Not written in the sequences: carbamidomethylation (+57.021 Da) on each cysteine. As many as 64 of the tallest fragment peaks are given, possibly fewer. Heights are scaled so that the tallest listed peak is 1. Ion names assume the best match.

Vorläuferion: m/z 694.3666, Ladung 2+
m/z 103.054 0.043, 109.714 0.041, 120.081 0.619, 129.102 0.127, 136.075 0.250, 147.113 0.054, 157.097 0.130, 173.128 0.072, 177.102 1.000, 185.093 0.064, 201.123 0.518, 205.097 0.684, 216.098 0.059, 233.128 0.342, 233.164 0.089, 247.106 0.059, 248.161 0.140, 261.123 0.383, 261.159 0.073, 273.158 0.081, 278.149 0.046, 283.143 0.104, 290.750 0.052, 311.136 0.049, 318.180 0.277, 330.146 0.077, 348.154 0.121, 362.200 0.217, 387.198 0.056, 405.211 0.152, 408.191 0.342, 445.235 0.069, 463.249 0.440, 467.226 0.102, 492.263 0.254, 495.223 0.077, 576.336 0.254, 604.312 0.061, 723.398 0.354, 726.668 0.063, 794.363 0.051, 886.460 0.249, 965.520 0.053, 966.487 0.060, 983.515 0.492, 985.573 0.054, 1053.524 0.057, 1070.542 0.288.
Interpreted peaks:
ion	m/z
y1	147.11
y2	248.16
y3	362.20
y4	463.25
y5	576.34
y6	723.40
y7	886.46
y8	983.52
y8^2	492.26
y9	1070.54
b2	205.10
b3	318.18
b4	405.21
y1-H2O	129.10
y4-H2O	445.24
y8-H2O	965.52
y8-NH3	966.49
y9-NH3	1053.52
b4-H2O	387.20
a2	177.10
internal SP-CO	157.10
internal IS-CO	173.13
internal SP	185.09
internal IS	201.12
internal TN	216.10
internal PY-CO	233.13
internal FI-CO	233.16
internal PY	261.12
internal FI	261.16
internal YF-CO	283.14
internal YF	311.14
internal SPY-H2O	330.15
internal SPY	348.15
internal PYF	408.19
internal SPYF	495.22
immonium F	120.08
immonium Y	136.08
Best candidate: GFISPYFITNTK, 0.99
PTMs: none; Formula: C67H98N14O18; Precursor mass error: +0.2 ppm; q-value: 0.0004; Measured neutral mass: 1386.719 Da; Order not shown by the fragments: G1-F2

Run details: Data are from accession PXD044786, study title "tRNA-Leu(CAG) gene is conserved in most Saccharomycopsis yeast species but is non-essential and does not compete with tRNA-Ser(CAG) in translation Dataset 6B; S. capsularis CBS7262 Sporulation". Origin (species): Saccharomycopsis capsularis. Cells scraped from YM agar after 24 days at 25°C; PreOmics iST lysis and LysC/trypsin digestion, with or without iST pseudo-fractionation; nanoLC C18 with 60 or 180 min gradient; Q Exactive DDA top-12 HCD. The protease used was trypsin. Measured on Q Exactive (HCD).